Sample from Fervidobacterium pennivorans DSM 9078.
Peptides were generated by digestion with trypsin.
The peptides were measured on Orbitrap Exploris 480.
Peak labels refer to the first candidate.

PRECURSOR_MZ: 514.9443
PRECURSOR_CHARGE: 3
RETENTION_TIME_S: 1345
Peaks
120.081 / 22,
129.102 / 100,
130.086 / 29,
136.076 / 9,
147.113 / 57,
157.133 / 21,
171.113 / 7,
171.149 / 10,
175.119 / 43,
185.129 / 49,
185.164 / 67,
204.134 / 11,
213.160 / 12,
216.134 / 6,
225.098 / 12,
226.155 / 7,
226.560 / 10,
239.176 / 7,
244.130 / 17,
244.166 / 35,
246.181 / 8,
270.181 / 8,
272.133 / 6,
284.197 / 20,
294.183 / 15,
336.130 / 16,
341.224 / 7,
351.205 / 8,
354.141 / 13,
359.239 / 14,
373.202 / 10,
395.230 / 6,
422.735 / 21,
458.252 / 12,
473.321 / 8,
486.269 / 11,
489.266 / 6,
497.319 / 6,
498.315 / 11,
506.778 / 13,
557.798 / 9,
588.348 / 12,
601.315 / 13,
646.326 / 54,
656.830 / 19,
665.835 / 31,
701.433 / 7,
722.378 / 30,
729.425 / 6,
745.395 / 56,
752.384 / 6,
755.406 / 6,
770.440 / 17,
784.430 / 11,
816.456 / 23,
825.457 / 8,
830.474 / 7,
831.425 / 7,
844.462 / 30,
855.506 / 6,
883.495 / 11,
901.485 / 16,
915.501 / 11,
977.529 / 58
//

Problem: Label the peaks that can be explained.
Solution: imm. F = 120.081 | y1-18 = 129.102 | y1-17 = 130.086 | y1 = 147.113 | a2 = 185.164 | b2 = 213.160 | y2 = 294.183 | int. ESH-18 = 336.130 | int. ESH = 354.141 | y3 = 395.230 | y8^2+ = 489.266 | y9^2+ = 557.798 | y10^2+ = 601.315 | y11-18^2+ = 656.830 | y11^2+ = 665.835 | y12^2+ = 722.378 | y6 = 752.384 | y8 = 977.529

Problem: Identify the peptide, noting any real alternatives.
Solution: VIESHPKEVETFK (99%)